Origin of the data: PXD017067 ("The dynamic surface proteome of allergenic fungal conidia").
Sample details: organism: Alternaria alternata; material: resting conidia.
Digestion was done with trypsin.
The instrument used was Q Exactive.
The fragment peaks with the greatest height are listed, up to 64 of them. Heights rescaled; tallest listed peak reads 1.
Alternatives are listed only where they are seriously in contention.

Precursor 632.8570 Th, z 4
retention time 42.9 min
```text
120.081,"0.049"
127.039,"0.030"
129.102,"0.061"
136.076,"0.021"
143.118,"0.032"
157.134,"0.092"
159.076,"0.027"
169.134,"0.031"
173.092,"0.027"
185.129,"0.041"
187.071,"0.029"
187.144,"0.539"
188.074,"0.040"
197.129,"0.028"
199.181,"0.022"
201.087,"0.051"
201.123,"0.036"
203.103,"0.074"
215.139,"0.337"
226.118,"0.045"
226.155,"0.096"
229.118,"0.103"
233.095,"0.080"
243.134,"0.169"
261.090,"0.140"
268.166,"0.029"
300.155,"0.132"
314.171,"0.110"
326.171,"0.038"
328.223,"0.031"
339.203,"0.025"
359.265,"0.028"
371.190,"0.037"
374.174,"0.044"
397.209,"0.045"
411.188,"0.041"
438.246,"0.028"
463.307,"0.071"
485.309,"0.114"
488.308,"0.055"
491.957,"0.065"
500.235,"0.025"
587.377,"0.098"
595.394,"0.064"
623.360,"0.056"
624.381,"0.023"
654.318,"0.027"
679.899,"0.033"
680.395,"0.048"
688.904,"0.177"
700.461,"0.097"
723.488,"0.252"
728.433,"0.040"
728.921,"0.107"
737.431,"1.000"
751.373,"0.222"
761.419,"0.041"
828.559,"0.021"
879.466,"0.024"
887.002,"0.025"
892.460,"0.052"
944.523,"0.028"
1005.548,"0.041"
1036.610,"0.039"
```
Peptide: TLLEAIDAIDPPSRPTDKPLRLP 0.90
Modified residues: none; Chemical formula: C113H190N30O35; Calculated mass: 2527.4010 Da; Intensity explained: 69%; Cleavages seen: 9 of 22; Neutral mass: 2527.399 Da; Residues the ladder does not order: T1-L2, E4-I6, A8-D10, P12-R14, P15-D17, P19-P23
Interpreted peaks:
* 737.431 = y13^2+
* 187.144 = a2
* 215.139 = b2
* 723.488 = y6
* 688.904 = y12^2+
* 243.134 = int LE
* 300.155 = int AID
* 314.171 = int LEA
* 728.921 = y13-NH3^2+
* 229.118 = int ID
* 226.155 = int KP
* 157.134 = int AI-CO
* 491.957 = y13^3+
* 595.394 = y5
* 201.087 = int EA
* 680.395 = y12-NH3^2+
* 397.209 = int AIDP
* 185.129 = int AI
* 728.433 = y13-H2O^2+
* 1036.610 = y9
* 326.171 = int IDP
* 371.190 = int AIDA
* 201.123 = int ID-CO
* 679.899 = y12-H2O^2+
* 328.223 = b3
* 187.071 = int DA
* 438.246 = int PPSR
* 944.523 = y17^2+
* 197.129 = b2-H2O
* 654.318 = int PSRPTD
* 173.092 = int EA-CO
* 159.076 = int DA-CO
* 887.002 = y16^2+